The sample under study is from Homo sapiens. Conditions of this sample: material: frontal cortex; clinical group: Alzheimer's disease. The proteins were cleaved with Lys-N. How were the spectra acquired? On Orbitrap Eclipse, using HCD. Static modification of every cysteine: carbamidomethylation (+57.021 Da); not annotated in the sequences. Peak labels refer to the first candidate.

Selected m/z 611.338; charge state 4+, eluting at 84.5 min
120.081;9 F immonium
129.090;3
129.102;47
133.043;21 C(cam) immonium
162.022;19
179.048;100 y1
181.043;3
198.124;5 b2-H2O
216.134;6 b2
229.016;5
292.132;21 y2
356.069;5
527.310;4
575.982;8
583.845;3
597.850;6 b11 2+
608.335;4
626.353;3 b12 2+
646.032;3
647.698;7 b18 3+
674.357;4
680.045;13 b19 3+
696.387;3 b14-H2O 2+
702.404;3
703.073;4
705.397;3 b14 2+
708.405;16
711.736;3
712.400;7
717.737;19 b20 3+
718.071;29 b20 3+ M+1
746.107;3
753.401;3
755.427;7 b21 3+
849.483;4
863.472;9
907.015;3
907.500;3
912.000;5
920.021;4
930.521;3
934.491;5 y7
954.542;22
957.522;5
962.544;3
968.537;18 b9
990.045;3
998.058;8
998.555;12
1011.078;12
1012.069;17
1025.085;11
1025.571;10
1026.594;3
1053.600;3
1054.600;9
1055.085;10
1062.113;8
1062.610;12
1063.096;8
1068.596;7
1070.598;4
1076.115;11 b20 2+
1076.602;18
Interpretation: KSPNGTIRNILGGTVFREPIIC
Reliability: 90%
Molecular formula: C107H180N32O31S
Bond coverage: 10 of 21
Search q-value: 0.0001